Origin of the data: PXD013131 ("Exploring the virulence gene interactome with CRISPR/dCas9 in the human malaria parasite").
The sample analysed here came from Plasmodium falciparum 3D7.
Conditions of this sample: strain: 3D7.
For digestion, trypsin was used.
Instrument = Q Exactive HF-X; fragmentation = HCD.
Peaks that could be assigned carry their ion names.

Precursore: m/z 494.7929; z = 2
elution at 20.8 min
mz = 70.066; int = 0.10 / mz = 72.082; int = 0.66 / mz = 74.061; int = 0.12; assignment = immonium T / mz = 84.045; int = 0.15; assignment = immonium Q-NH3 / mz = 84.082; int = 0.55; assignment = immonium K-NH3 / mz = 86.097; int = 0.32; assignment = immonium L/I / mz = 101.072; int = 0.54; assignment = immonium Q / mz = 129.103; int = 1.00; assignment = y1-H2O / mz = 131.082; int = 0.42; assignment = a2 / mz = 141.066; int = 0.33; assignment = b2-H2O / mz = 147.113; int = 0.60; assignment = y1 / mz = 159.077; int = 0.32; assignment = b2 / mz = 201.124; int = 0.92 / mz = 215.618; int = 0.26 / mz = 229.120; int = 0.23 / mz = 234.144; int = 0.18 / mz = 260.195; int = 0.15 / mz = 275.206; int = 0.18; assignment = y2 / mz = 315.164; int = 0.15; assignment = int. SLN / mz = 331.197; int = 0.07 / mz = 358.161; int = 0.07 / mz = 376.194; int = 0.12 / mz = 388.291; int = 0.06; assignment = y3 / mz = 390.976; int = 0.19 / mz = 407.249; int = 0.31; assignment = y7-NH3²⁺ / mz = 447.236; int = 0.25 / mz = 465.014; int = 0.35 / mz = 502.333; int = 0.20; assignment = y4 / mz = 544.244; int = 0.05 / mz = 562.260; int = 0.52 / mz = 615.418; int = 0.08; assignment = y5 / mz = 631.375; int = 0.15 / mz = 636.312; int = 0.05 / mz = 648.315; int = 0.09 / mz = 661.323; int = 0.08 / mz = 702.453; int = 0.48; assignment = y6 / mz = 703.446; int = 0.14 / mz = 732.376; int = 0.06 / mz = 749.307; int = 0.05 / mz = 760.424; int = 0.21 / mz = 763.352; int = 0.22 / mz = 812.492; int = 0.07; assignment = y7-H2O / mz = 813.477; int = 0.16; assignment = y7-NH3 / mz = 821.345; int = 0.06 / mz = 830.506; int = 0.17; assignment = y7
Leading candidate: GTQSLNLKK [0.99]
Calculated mass: 987.5713 Da; Share of listed intensity explained: 54%; Cleavages seen: 7 of 8; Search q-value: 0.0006; Protein match: Adenylate kinase 1 (AK1, Q8IJV6); Location: 42-50; Species: Plasmodium falciparum; Measured neutral mass: 987.571 Da; Order taken from the database: G1-T2